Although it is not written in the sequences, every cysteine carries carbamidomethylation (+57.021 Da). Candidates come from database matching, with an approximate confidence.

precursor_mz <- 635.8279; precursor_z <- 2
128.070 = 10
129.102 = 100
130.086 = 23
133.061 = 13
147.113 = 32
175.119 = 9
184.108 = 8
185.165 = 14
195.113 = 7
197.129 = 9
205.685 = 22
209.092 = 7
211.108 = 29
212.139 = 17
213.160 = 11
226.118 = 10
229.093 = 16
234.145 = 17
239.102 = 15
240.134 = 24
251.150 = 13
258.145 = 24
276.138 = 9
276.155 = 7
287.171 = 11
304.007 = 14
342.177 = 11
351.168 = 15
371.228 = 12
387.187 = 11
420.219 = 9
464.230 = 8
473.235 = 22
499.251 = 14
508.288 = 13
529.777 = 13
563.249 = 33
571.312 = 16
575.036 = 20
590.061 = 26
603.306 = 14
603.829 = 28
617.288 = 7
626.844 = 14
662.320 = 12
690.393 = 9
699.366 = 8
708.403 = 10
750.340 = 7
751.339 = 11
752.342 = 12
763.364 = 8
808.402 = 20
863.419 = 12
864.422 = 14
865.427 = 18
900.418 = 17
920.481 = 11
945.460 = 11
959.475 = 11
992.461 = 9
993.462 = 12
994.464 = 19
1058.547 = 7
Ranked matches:
#1 KEIHTVPDM[+15.9949]GK [99%]
Modified residues: oxidation on M9 | Formula: C54H91N15O18S | From protein: Serine/threonine-protein phosphatase 2A activator (PTPA, Q15257) | Species: Homo sapiens | Neutral mass: 1269.641 Da | Stretches of unproven order: K1-E2, P7-D8, M9-G10
Assignments: 129.102: y(1)-H2O; 130.086: y(1)-NH3; 147.113: y(1); 240.134: b(2)-H2O; 258.145: b(2); 287.171: y(3)-CH4SO; 351.168: y(3); 371.228: b(3); 499.251: y(5)-CH4SO; 508.288: b(4); 563.249: y(5); 603.829: p-CH4SO(2+); 662.320: y(6); 690.393: b(6)-H2O; 699.366: y(7)-CH4SO; 708.403: b(6); 763.364: y(7); 900.418: y(8); 920.481: b(8)
Likely interfering peptide: M[+15.9949]KELSQDSTGR/2 at m/z 634.30, with 175.119: y(1); 276.138: b(2); 420.219: y(4); 750.340: y(7); 863.419: y(8); 992.461: y(9)

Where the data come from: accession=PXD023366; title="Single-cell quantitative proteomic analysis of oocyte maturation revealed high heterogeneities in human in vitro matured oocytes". The origin of the sample is Homo sapiens. The sample: material: oocyte (single cell); time: metaphase II; treatment: in vitro maturation. Proteolysis was carried out with trypsin. Setup: Q Exactive HF, HCD.